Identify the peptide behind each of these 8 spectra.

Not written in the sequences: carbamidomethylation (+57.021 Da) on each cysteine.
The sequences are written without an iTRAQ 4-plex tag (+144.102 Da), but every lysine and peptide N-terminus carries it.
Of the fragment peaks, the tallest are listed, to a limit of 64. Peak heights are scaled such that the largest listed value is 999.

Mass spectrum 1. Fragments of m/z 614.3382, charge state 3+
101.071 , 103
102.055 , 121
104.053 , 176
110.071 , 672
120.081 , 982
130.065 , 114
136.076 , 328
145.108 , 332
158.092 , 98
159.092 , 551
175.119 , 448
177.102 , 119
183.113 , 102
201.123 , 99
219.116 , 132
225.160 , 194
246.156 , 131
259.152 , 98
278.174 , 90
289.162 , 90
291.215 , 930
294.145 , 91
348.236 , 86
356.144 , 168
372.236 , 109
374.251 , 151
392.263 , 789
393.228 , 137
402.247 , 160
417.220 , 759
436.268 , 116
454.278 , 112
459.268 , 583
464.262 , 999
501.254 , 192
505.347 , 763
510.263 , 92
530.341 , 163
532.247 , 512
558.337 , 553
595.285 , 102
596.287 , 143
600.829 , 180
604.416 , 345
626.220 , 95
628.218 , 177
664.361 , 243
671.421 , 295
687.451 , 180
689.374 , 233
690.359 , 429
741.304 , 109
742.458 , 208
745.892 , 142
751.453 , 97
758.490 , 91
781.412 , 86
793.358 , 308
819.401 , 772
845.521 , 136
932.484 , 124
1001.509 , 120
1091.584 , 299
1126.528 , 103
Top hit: TFAPEEISAM[Oxidation]VLTK
Estimated probability: 99%
Identified fragments:
101.071 , 103 "unknown"
102.055 , 121 "imm(E)"
104.053 , 176 "imm(M)"
110.071 , 672 "unknown"
120.081 , 982 "imm(F)"
130.065 , 114 "unknown"
136.076 , 328 "unknown"
145.108 , 332 "tag ion"
158.092 , 98 "unknown"
159.092 , 551 "unknown"
175.119 , 448 "unknown"
177.102 , 119 "unknown"
183.113 , 102 "internal IS-H2O"
201.123 , 99 "internal IS"
219.116 , 132 "unknown"
225.160 , 194 "unknown"
246.156 , 131 "b(1)"
259.152 , 98 "unknown"
278.174 , 90 "unknown"
289.162 , 90 "unknown"
291.215 , 930 "y(1)"
294.145 , 91 "unknown"
348.236 , 86 "unknown"
356.144 , 168 "internal PEE"
372.236 , 109 "unknown"
374.251 , 151 "y(2)-H2O"
392.263 , 789 "y(2)"
393.228 , 137 "b(2)"
402.247 , 160 "unknown"
417.220 , 759 "unknown"
436.268 , 116 "a(3)"
454.278 , 112 "unknown"
459.268 , 583 "unknown"
464.262 , 999 "b(3)"
501.254 , 192 "unknown"
505.347 , 763 "y(3)"
510.263 , 92 "unknown"
530.341 , 163 "unknown"
532.247 , 512 "unknown"
558.337 , 553 "unknown"
595.285 , 102 "unknown"
596.287 , 143 "unknown"
600.829 , 180 "unknown"
604.416 , 345 "y(4)"
626.220 , 95 "unknown"
628.218 , 177 "unknown"
664.361 , 243 "unknown"
671.421 , 295 "unknown"
687.451 , 180 "y(5)-CH4SO"
689.374 , 233 "y(11) 2+"
690.359 , 429 "b(5)"
741.304 , 109 "unknown"
742.458 , 208 "unknown"
745.892 , 142 "unknown"
751.453 , 97 "y(5)"
758.490 , 91 "y(6)-CH4SO"
781.412 , 86 "unknown"
793.358 , 308 "unknown"
819.401 , 772 "b(6)"
845.521 , 136 "y(7)-CH4SO"
932.484 , 124 "b(7)"
1001.509 , 120 "b(8)-H2O"
1091.584 , 299 "unknown"
1126.528 , 103 "unknown"

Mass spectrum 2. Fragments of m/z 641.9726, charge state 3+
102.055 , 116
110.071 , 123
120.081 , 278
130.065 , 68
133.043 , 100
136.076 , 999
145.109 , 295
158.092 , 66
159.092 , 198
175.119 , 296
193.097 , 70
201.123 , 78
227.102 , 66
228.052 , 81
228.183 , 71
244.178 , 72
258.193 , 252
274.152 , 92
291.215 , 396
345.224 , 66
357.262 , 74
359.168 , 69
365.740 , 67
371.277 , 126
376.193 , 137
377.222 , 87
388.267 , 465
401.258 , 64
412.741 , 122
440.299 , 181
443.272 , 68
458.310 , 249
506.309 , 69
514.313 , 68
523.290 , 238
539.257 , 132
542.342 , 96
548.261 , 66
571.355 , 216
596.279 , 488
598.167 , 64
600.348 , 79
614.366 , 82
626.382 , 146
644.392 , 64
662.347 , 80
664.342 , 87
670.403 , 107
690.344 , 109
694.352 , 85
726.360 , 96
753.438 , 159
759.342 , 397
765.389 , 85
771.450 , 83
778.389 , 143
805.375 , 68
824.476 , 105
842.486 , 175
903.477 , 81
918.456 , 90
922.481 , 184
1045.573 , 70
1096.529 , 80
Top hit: LISWYDNEYGYSNR
Estimated probability: 99%
Identified fragments:
102.055 , 116 "imm(E)"
110.071 , 123 "unknown"
120.081 , 278 "unknown"
130.065 , 68 "unknown"
133.043 , 100 "unknown"
136.076 , 999 "imm(Y)"
145.109 , 295 "tag ion"
158.092 , 66 "y(1)-NH3"
159.092 , 198 "imm(W)"
175.119 , 296 "y(1)"
193.097 , 70 "unknown"
201.123 , 78 "internal IS"
227.102 , 66 "unknown"
228.052 , 81 "unknown"
228.183 , 71 "unknown"
244.178 , 72 "unknown"
258.193 , 252 "b(1)"
274.152 , 92 "unknown"
291.215 , 396 "unknown"
345.224 , 66 "unknown"
357.262 , 74 "unknown"
359.168 , 69 "y(3)-NH3"
365.740 , 67 "unknown"
371.277 , 126 "b(2)"
376.193 , 137 "y(3)"
377.222 , 87 "unknown"
388.267 , 465 "unknown"
401.258 , 64 "unknown"
412.741 , 122 "unknown"
440.299 , 181 "b(3)-H2O"
443.272 , 68 "unknown"
458.310 , 249 "b(3)"
506.309 , 69 "unknown"
514.313 , 68 "unknown"
523.290 , 238 "unknown"
539.257 , 132 "y(4)"
542.342 , 96 "unknown"
548.261 , 66 "unknown"
571.355 , 216 "unknown"
596.279 , 488 "y(5)"
598.167 , 64 "unknown"
600.348 , 79 "unknown"
614.366 , 82 "unknown"
626.382 , 146 "b(4)-H2O"
644.392 , 64 "b(4)"
662.347 , 80 "unknown"
664.342 , 87 "unknown"
670.403 , 107 "unknown"
690.344 , 109 "unknown"
694.352 , 85 "unknown"
726.360 , 96 "unknown"
753.438 , 159 "unknown"
759.342 , 397 "y(6)"
765.389 , 85 "unknown"
771.450 , 83 "unknown"
778.389 , 143 "unknown"
805.375 , 68 "unknown"
824.476 , 105 "unknown"
842.486 , 175 "unknown"
903.477 , 81 "unknown"
918.456 , 90 "unknown"
922.481 , 184 "b(6)"
1045.573 , 70 "unknown"
1096.529 , 80 "unknown"

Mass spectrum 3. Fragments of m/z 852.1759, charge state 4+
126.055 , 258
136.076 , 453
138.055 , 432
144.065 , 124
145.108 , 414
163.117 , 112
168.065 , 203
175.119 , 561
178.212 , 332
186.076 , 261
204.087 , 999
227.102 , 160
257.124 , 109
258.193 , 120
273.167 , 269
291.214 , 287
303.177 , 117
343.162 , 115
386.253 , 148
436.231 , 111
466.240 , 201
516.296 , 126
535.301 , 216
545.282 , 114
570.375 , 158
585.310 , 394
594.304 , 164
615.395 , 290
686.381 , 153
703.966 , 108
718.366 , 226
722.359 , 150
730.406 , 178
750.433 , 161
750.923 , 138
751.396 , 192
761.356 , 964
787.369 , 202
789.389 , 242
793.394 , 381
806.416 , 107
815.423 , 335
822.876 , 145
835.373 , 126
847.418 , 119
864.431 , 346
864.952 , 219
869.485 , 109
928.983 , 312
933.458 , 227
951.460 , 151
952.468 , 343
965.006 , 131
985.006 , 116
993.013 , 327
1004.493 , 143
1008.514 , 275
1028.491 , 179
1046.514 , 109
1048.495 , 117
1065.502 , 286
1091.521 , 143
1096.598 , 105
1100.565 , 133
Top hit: QSGQTDPLQKEEVQAGVDAANSAAQQYQR
Estimated probability: 99%
Identified fragments:
126.055 , 258 "unknown"
136.076 , 453 "imm(Y)"
138.055 , 432 "unknown"
144.065 , 124 "unknown"
145.108 , 414 "tag ion"
163.117 , 112 "unknown"
168.065 , 203 "unknown"
175.119 , 561 "y(1)"
178.212 , 332 "unknown"
186.076 , 261 "unknown"
204.087 , 999 "unknown"
227.102 , 160 "unknown"
257.124 , 109 "internal QQ"
258.193 , 120 "unknown"
273.167 , 269 "b(1)"
291.214 , 287 "unknown"
303.177 , 117 "y(2)"
343.162 , 115 "internal AGVD"
386.253 , 148 "unknown"
436.231 , 111 "unknown"
466.240 , 201 "y(3)"
516.296 , 126 "unknown"
535.301 , 216 "unknown"
545.282 , 114 "b(4)"
570.375 , 158 "unknown"
585.310 , 394 "unknown"
594.304 , 164 "y(4)"
615.395 , 290 "unknown"
686.381 , 153 "b(10) 2+"
703.966 , 108 "unknown"
718.366 , 226 "unknown"
722.359 , 150 "y(5)"
730.406 , 178 "unknown"
750.433 , 161 "unknown"
750.923 , 138 "unknown"
751.396 , 192 "unknown"
761.356 , 964 "b(6)"
787.369 , 202 "unknown"
789.389 , 242 "unknown"
793.394 , 381 "y(6)"
806.416 , 107 "b(12)-H2O 2+"
815.423 , 335 "b(12) 2+"
822.876 , 145 "unknown"
835.373 , 126 "unknown"
847.418 , 119 "unknown"
864.431 , 346 "y(7)"
864.952 , 219 "b(13) 2+"
869.485 , 109 "internal PLQKEE"
928.983 , 312 "b(14) 2+"
933.458 , 227 "y(8)-H2O"
951.460 , 151 "y(8)"
952.468 , 343 "unknown"
965.006 , 131 "unknown"
985.006 , 116 "unknown"
993.013 , 327 "b(16) 2+"
1004.493 , 143 "unknown"
1008.514 , 275 "unknown"
1028.491 , 179 "unknown"
1046.514 , 109 "unknown"
1048.495 , 117 "unknown"
1065.502 , 286 "y(9)"
1091.521 , 143 "unknown"
1096.598 , 105 "unknown"
1100.565 , 133 "unknown"

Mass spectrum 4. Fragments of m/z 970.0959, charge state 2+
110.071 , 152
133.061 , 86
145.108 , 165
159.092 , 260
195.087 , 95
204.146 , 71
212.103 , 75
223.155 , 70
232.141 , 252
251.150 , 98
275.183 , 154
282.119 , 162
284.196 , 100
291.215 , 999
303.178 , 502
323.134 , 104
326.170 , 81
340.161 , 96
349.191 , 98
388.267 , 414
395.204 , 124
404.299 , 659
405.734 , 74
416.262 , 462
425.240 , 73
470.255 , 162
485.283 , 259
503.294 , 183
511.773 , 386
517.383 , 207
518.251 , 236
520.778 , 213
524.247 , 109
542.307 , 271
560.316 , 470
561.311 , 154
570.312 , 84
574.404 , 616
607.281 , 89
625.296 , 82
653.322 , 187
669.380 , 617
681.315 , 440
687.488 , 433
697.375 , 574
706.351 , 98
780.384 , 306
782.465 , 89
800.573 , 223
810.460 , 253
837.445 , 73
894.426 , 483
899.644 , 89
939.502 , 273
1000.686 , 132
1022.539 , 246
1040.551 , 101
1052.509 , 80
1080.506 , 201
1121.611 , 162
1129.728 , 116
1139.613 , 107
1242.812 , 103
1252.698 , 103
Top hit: SALSGHLETVILGLLK
Estimated probability: 99%
Identified fragments:
110.071 , 152 "imm(H)"
133.061 , 86 "unknown"
145.108 , 165 "tag ion"
159.092 , 260 "unknown"
195.087 , 95 "internal GH"
204.146 , 71 "a(1)"
212.103 , 75 "unknown"
223.155 , 70 "internal HL-CO"
232.141 , 252 "b(1)"
251.150 , 98 "internal HL"
275.183 , 154 "a(2)"
282.119 , 162 "internal SGH"
284.196 , 100 "internal ILG"
291.215 , 999 "y(1)"
303.178 , 502 "b(2)"
323.134 , 104 "unknown"
326.170 , 81 "unknown"
340.161 , 96 "unknown"
349.191 , 98 "unknown"
388.267 , 414 "a(3)"
395.204 , 124 "internal LSGH"
404.299 , 659 "y(2)"
405.734 , 74 "unknown"
416.262 , 462 "b(3)"
425.240 , 73 "unknown"
470.255 , 162 "b(8) 2+"
485.283 , 259 "b(4)-H2O"
503.294 , 183 "b(4)"
511.773 , 386 "b(9)-H2O 2+"
517.383 , 207 "y(3)"
518.251 , 236 "unknown"
520.778 , 213 "b(9) 2+"
524.247 , 109 "unknown"
542.307 , 271 "b(5)-H2O"
560.316 , 470 "b(5)"
561.311 , 154 "b(10)-H2O 2+"
570.312 , 84 "b(10) 2+"
574.404 , 616 "y(4)"
607.281 , 89 "unknown"
625.296 , 82 "unknown"
653.322 , 187 "unknown"
669.380 , 617 "a(6)"
681.315 , 440 "unknown"
687.488 , 433 "y(5)"
697.375 , 574 "b(6)"
706.351 , 98 "unknown"
780.384 , 306 "unknown"
782.465 , 89 "a(7)"
800.573 , 223 "y(6)"
810.460 , 253 "b(7)"
837.445 , 73 "unknown"
894.426 , 483 "unknown"
899.644 , 89 "y(7)"
939.502 , 273 "b(8)"
1000.686 , 132 "y(8)"
1022.539 , 246 "b(9)-H2O"
1040.551 , 101 "b(9)"
1052.509 , 80 "unknown"
1080.506 , 201 "unknown"
1121.611 , 162 "b(10)-H2O"
1129.728 , 116 "y(9)"
1139.613 , 107 "b(10)"
1242.812 , 103 "y(10)"
1252.698 , 103 "b(11)"

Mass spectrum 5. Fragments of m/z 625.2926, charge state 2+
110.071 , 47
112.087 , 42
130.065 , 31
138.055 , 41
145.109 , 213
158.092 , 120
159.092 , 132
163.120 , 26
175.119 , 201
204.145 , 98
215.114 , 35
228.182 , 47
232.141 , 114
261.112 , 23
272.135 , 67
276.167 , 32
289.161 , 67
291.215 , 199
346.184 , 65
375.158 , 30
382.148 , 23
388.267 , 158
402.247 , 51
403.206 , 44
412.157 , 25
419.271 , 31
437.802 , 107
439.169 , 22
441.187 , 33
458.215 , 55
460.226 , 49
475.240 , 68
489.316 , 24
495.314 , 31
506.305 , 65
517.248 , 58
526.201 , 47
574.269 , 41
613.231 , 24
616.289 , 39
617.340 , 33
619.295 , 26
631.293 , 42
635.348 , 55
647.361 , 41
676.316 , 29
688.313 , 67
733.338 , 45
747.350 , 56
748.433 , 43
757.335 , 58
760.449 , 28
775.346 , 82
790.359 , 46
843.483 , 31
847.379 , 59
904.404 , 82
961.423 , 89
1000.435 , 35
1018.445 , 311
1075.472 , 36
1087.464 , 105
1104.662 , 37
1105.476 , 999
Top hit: SGGGGGGGGSWGGR
Estimated probability: 99%
Identified fragments:
110.071 , 47 "unknown"
112.087 , 42 "imm(R-NH3)"
130.065 , 31 "unknown"
138.055 , 41 "unknown"
145.109 , 213 "tag ion"
158.092 , 120 "y(1)-NH3"
159.092 , 132 "imm(W)"
163.120 , 26 "unknown"
175.119 , 201 "y(1)"
204.145 , 98 "a(1)"
215.114 , 35 "y(2)-NH3"
228.182 , 47 "unknown"
232.141 , 114 "b(1)"
261.112 , 23 "unknown"
272.135 , 67 "y(3)-NH3"
276.167 , 32 "unknown"
289.161 , 67 "b(2)"
291.215 , 199 "unknown"
346.184 , 65 "b(3)"
375.158 , 30 "unknown"
382.148 , 23 "unknown"
388.267 , 158 "unknown"
402.247 , 51 "unknown"
403.206 , 44 "b(4)"
412.157 , 25 "unknown"
419.271 , 31 "unknown"
437.802 , 107 "unknown"
439.169 , 22 "unknown"
441.187 , 33 "unknown"
458.215 , 55 "y(4)-NH3"
460.226 , 49 "b(5)"
475.240 , 68 "y(4)"
489.316 , 24 "unknown"
495.314 , 31 "unknown"
506.305 , 65 "unknown"
517.248 , 58 "b(6)"
526.201 , 47 "unknown"
574.269 , 41 "b(7)"
613.231 , 24 "unknown"
616.289 , 39 "p-H2O 2+"
617.340 , 33 "unknown"
619.295 , 26 "y(6)"
631.293 , 42 "b(8)"
635.348 , 55 "unknown"
647.361 , 41 "unknown"
676.316 , 29 "y(7)"
688.313 , 67 "b(9)"
733.338 , 45 "y(8)"
747.350 , 56 "a(10)"
748.433 , 43 "unknown"
757.335 , 58 "b(10)-H2O"
760.449 , 28 "unknown"
775.346 , 82 "b(10)"
790.359 , 46 "y(9)"
843.483 , 31 "unknown"
847.379 , 59 "y(10)"
904.404 , 82 "y(11)"
961.423 , 89 "b(11)"
1000.435 , 35 "b(12)-H2O"
1018.445 , 311 "b(12)"
1075.472 , 36 "b(13)"
1087.464 , 105 "unknown"
1104.662 , 37 "unknown"
1105.476 , 999 "unknown"

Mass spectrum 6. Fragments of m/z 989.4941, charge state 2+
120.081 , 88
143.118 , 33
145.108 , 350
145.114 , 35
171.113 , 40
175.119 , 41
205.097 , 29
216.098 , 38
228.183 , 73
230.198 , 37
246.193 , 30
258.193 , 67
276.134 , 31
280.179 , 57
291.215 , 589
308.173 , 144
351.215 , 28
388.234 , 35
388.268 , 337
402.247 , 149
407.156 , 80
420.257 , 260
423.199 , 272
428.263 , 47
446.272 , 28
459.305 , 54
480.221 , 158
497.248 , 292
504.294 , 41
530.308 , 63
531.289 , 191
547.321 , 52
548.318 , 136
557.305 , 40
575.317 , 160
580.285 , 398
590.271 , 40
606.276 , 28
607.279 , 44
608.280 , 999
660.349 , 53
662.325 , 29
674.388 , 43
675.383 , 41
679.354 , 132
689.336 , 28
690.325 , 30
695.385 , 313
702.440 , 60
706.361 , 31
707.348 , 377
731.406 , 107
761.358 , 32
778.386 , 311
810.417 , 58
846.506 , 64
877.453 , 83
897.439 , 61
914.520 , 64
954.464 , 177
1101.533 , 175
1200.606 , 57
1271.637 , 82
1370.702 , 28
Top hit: YDGQVAVFGSDFQEK
Estimated probability: 99%
Identified fragments:
120.081 , 88 "imm(F)"
143.118 , 33 "internal VA-CO"
145.108 , 350 "tag ion"
145.114 , 35 "unknown"
171.113 , 40 "internal VA"
175.119 , 41 "unknown"
205.097 , 29 "internal FG"
216.098 , 38 "unknown"
228.183 , 73 "unknown"
230.198 , 37 "unknown"
246.193 , 30 "unknown"
258.193 , 67 "unknown"
276.134 , 31 "internal FQ"
280.179 , 57 "a(1)"
291.215 , 589 "y(1)"
308.173 , 144 "b(1)"
351.215 , 28 "unknown"
388.234 , 35 "unknown"
388.268 , 337 "unknown"
402.247 , 149 "y(2)-H2O"
407.156 , 80 "internal FGSD"
420.257 , 260 "y(2)"
423.199 , 272 "b(2)"
428.263 , 47 "unknown"
446.272 , 28 "unknown"
459.305 , 54 "unknown"
480.221 , 158 "b(3)"
497.248 , 292 "unknown"
504.294 , 41 "unknown"
530.308 , 63 "y(3)-H2O"
531.289 , 191 "y(3)-NH3"
547.321 , 52 "unknown"
548.318 , 136 "y(3)"
557.305 , 40 "unknown"
575.317 , 160 "unknown"
580.285 , 398 "a(4)"
590.271 , 40 "b(4)-H2O"
606.276 , 28 "unknown"
607.279 , 44 "unknown"
608.280 , 999 "b(4)"
660.349 , 53 "unknown"
662.325 , 29 "unknown"
674.388 , 43 "unknown"
675.383 , 41 "unknown"
679.354 , 132 "a(5)"
689.336 , 28 "b(5)-H2O"
690.325 , 30 "b(5)-NH3"
695.385 , 313 "y(4)"
702.440 , 60 "unknown"
706.361 , 31 "unknown"
707.348 , 377 "b(5)"
731.406 , 107 "unknown"
761.358 , 32 "b(6)-NH3"
778.386 , 311 "b(6)"
810.417 , 58 "y(5)"
846.506 , 64 "unknown"
877.453 , 83 "b(7)"
897.439 , 61 "y(6)"
914.520 , 64 "unknown"
954.464 , 177 "y(7)"
1101.533 , 175 "y(8)"
1200.606 , 57 "y(9)"
1271.637 , 82 "y(10)"
1370.702 , 28 "y(11)"

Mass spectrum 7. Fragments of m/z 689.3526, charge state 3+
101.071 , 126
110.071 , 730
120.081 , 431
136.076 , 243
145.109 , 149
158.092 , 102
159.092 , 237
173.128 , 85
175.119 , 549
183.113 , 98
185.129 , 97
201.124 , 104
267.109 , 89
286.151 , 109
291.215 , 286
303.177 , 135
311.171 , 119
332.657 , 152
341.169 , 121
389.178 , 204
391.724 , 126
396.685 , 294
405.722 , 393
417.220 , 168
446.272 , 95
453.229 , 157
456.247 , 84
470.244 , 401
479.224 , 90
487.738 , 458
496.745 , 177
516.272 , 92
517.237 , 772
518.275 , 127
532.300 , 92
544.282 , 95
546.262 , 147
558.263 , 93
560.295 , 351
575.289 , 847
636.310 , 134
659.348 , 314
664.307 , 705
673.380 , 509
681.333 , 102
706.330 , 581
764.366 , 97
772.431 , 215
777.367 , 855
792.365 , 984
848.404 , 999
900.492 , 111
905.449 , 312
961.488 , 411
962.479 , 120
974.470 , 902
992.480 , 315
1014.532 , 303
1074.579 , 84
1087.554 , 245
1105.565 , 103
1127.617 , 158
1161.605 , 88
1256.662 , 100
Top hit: EDQFQLSLLAAMGNTQR
Estimated probability: 99%
Identified fragments:
101.071 , 126 "imm(Q)"
110.071 , 730 "unknown"
120.081 , 431 "imm(F)"
136.076 , 243 "unknown"
145.109 , 149 "tag ion"
158.092 , 102 "y(1)-NH3"
159.092 , 237 "unknown"
173.128 , 85 "internal LS-CO"
175.119 , 549 "y(1)"
183.113 , 98 "internal LS-H2O"
185.129 , 97 "internal LA"
201.124 , 104 "internal LS"
267.109 , 89 "unknown"
286.151 , 109 "y(2)-NH3"
291.215 , 286 "unknown"
303.177 , 135 "y(2)"
311.171 , 119 "unknown"
332.657 , 152 "unknown"
341.169 , 121 "unknown"
389.178 , 204 "b(2)"
391.724 , 126 "unknown"
396.685 , 294 "unknown"
405.722 , 393 "unknown"
417.220 , 168 "unknown"
446.272 , 95 "unknown"
453.229 , 157 "unknown"
456.247 , 84 "unknown"
470.244 , 401 "unknown"
479.224 , 90 "unknown"
487.738 , 458 "unknown"
496.745 , 177 "unknown"
516.272 , 92 "unknown"
517.237 , 772 "b(3)"
518.275 , 127 "unknown"
532.300 , 92 "unknown"
544.282 , 95 "unknown"
546.262 , 147 "unknown"
558.263 , 93 "y(5)-NH3"
560.295 , 351 "unknown"
575.289 , 847 "y(5)"
636.310 , 134 "a(4)"
659.348 , 314 "unknown"
664.307 , 705 "b(4)"
673.380 , 509 "unknown"
681.333 , 102 "unknown"
706.330 , 581 "y(6)"
764.366 , 97 "a(5)"
772.431 , 215 "unknown"
777.367 , 855 "y(7)"
792.365 , 984 "b(5)"
848.404 , 999 "y(8)"
900.492 , 111 "unknown"
905.449 , 312 "b(6)"
961.488 , 411 "y(9)"
962.479 , 120 "unknown"
974.470 , 902 "b(7)-H2O"
992.480 , 315 "b(7)"
1014.532 , 303 "unknown"
1074.579 , 84 "y(10)"
1087.554 , 245 "b(8)-H2O"
1105.565 , 103 "b(8)"
1127.617 , 158 "unknown"
1161.605 , 88 "y(11)"
1256.662 , 100 "unknown"

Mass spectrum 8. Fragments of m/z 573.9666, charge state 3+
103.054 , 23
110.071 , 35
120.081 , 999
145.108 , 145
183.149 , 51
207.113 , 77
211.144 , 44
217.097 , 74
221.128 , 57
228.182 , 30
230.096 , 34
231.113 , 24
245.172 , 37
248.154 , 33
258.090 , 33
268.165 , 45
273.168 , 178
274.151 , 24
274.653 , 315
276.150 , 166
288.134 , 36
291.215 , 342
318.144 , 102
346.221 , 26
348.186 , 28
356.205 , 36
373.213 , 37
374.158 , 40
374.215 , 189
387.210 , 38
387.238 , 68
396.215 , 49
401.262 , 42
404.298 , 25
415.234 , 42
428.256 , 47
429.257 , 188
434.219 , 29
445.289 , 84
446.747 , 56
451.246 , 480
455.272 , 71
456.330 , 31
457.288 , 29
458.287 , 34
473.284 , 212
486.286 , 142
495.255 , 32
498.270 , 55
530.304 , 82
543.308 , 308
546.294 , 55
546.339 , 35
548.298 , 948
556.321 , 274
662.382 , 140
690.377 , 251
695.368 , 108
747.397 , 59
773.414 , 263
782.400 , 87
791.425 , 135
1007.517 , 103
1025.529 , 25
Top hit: MPLGFTFSFPCK
Estimated probability: 99%
Identified fragments:
103.054 , 23 "unknown"
110.071 , 35 "unknown"
120.081 , 999 "imm(F)"
145.108 , 145 "tag ion"
183.149 , 51 "internal PL-CO"
207.113 , 77 "unknown"
211.144 , 44 "internal PL"
217.097 , 74 "unknown"
221.128 , 57 "unknown"
228.182 , 30 "unknown"
230.096 , 34 "internal PC-CO"
231.113 , 24 "unknown"
245.172 , 37 "unknown"
248.154 , 33 "a(1)"
258.090 , 33 "internal PC"
268.165 , 45 "internal PLG"
273.168 , 178 "unknown"
274.151 , 24 "unknown"
274.653 , 315 "y(3) 2+"
276.150 , 166 "b(1)"
288.134 , 36 "unknown"
291.215 , 342 "y(1)"
318.144 , 102 "unknown"
346.221 , 26 "unknown"
348.186 , 28 "y(4) 2+"
356.205 , 36 "unknown"
373.213 , 37 "unknown"
374.158 , 40 "unknown"
374.215 , 189 "unknown"
387.210 , 38 "unknown"
387.238 , 68 "unknown"
396.215 , 49 "unknown"
401.262 , 42 "unknown"
404.298 , 25 "unknown"
415.234 , 42 "internal PLGF"
428.256 , 47 "unknown"
429.257 , 188 "unknown"
434.219 , 29 "y(2)-NH3"
445.289 , 84 "unknown"
446.747 , 56 "unknown"
451.246 , 480 "y(2)"
455.272 , 71 "unknown"
456.330 , 31 "unknown"
457.288 , 29 "unknown"
458.287 , 34 "a(3)"
473.284 , 212 "unknown"
486.286 , 142 "b(3)"
495.255 , 32 "unknown"
498.270 , 55 "unknown"
530.304 , 82 "unknown"
543.308 , 308 "b(4)"
546.294 , 55 "unknown"
546.339 , 35 "unknown"
548.298 , 948 "y(3)"
556.321 , 274 "unknown"
662.382 , 140 "a(5)"
690.377 , 251 "b(5)"
695.368 , 108 "y(4)"
747.397 , 59 "unknown"
773.414 , 263 "b(6)-H2O"
782.400 , 87 "y(5)"
791.425 , 135 "b(6)"
1007.517 , 103 "b(8)-H2O"
1025.529 , 25 "b(8)"

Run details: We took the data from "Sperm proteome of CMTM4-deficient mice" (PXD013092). organism=Mus musculus. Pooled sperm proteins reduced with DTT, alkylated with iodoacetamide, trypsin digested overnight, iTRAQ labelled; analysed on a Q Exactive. Sample conditions: material: sperm; itraq mix: Cmtm4 knockout and wild type. Proteolysis: trypsin. Measured on Q Exactive.